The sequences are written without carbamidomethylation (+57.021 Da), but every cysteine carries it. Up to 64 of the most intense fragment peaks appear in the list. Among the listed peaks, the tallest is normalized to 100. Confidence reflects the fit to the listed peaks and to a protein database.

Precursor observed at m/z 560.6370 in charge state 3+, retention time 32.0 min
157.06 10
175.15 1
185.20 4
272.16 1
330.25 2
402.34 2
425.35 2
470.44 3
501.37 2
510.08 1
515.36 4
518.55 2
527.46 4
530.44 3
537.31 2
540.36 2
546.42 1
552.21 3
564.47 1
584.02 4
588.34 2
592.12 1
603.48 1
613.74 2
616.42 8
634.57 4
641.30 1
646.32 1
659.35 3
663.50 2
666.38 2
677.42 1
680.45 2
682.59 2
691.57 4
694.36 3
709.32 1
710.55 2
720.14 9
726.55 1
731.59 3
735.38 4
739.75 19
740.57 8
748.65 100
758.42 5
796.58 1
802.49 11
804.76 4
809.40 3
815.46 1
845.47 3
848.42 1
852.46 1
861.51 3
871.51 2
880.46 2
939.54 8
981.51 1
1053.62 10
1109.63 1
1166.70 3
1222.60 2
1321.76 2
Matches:
1. ALGGNTLNHWTGAIVR [0.99]
Mods: none
Calculated monoisotopic mass: 1678.8903 Da
Mass error: -0.7 ppm
Matched intensity: 69%
Bond coverage: 11 of 15
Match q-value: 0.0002
Residues whose order the peaks leave open: A1-L2, A13-R16
Peaks accounted for: 515.36 is y5, 616.42 is y6, 802.49 is y7, 939.54 is y8, 470.44 is y8^2+, 1053.62 is y9, 527.46 is y9^2+, 1166.70 is y10, 584.02 is y10^2+, 634.57 is y11^2+, 691.57 is y12^2+, 720.14 is y13^2+, 748.65 is y14^2+, 185.20 is b2, 1222.60 is b12, 682.59 is y12-H2O^2+, 861.51 is b9-NH3, 157.06 is y1-H2O or a2, 739.75 is y14-H2O^2+ or y14-NH3^2+

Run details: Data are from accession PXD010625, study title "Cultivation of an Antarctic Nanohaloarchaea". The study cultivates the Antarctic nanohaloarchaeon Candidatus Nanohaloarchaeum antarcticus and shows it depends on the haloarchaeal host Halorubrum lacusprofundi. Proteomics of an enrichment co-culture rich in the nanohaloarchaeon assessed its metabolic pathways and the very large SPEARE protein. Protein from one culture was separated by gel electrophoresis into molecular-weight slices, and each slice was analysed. Experimental condition: run type: fraction series; organism: Candidatus Nanohaloarchaeum antarcticus with Halorubrum lacusprofundi (enrichment co-culture); material: cells (whole cell protein extract); extract: SDS-PAGE gel slice, in-gel trypsin digest; fraction: gel slice below 52 kDa. Proteins were proteolysed with trypsin. Spectra were acquired on Orbitrap Fusion Lumos. Expect fragment mass errors of up to 0.5 m/z.